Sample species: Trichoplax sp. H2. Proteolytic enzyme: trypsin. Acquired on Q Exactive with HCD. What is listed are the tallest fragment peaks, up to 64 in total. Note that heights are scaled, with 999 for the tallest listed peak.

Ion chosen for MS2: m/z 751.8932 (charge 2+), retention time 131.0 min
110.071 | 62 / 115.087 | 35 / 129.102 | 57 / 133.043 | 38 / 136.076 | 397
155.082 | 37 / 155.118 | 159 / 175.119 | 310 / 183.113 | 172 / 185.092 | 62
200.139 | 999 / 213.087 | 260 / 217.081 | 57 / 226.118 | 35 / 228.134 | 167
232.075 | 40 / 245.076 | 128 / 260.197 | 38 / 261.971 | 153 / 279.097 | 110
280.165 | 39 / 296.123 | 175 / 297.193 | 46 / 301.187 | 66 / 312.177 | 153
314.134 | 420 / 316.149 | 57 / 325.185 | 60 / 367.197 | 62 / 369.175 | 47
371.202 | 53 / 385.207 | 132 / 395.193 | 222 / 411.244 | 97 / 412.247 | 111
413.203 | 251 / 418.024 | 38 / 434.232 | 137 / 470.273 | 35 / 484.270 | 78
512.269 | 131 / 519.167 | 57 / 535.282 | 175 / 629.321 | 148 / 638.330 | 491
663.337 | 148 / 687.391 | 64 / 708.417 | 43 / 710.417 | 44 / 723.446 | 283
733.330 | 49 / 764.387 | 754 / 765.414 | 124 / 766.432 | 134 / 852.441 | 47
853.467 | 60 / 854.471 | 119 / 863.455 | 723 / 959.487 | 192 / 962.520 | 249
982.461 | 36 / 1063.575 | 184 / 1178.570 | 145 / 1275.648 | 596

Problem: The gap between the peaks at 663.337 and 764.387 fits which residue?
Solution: Spacing 101.050 -> threonine (T), residue mass 101.048.

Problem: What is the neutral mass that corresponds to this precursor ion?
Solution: It comes to 1501.772 Da, via (m/z − 1.00728) × 2.

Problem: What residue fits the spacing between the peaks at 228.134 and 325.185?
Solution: They sit 97.051 apart, and that matches proline (P) (residue mass 97.053).

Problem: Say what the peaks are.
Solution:
* 175.119 = y1
* 434.232 = y4
* 535.282 = y5
* 663.337 = y6
* 764.387 = y7
* 863.455 = y8
* 962.520 = y9
* 1063.575 = y10
* 1275.648 = y12
* 638.330 = y12^2
* 228.134 = b2
* 325.185 = b3
* 629.321 = y12-H2O^2
* 200.139 = a2
* 297.193 = a3
* 185.092 = internal PD-CO
* 213.087 = internal PD
* 217.081 = internal DT
* 296.123 = internal PDT-H2O
* 314.134 = internal PDT
* 316.149 = internal DTV
* 413.203 = internal PDTV
* 512.269 = internal PDTVV

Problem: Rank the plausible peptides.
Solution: NLPDTVVTQTSATR, 0.99

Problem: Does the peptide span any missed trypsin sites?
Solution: Zero missed sites.

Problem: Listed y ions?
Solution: y1, y4, y5, y6, y7, y8, y9, y10 and y12.